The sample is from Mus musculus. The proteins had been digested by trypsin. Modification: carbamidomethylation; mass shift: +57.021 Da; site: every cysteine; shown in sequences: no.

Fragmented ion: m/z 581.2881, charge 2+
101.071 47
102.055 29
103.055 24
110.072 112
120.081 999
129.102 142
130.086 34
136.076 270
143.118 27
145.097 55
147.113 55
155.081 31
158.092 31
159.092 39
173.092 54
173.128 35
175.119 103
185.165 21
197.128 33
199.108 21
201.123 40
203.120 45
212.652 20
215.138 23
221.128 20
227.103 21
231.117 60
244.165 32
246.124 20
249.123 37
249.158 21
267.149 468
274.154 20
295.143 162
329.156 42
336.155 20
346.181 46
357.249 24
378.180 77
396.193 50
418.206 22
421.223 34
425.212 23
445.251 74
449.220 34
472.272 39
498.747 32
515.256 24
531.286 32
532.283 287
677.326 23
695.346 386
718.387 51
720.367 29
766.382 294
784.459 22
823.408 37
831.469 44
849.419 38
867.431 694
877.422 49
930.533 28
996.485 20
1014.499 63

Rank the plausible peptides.
FFTAYSVNGR (99%)

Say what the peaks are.
imm. F = 120.081; y8 = 867.431; a2 = 267.149; y6 = 695.346; y7 = 766.382; y5 = 532.283; imm. Y = 136.076; b2 = 295.143; y1 = 175.119; b3-H2O = 378.180; y4 = 445.251; y9 = 1014.499; internal-TA-CO = 145.097; internal-TA = 173.092; b3 = 396.193; y3 = 346.181; y3-NH3 = 329.156; y8-H2O = 849.419; internal-FT = 249.123; b4-H2O = 449.220; y9-H2O^2+ = 498.747; y1-NH3 = 158.092; internal-TA-H2O = 155.081; y5-NH3 = 515.256; y8-H2O^2+ = 425.212; internal-FT-CO = 221.128; y9-H2O = 996.485; internal-TAY = 336.155

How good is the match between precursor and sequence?
m/z calculated: 581.2880. Resulting error: +0.2 ppm.

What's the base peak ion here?
What appears at m/z 120.081 is imm. F, namely the immonium ion of phenylalanine.

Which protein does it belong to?
Calcium-activated chloride channel regulator 4A (Clca4a, Q6Q473), residues 665 to 674; it is shared, with other genes numbering 1.

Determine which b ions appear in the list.
b2 and b3.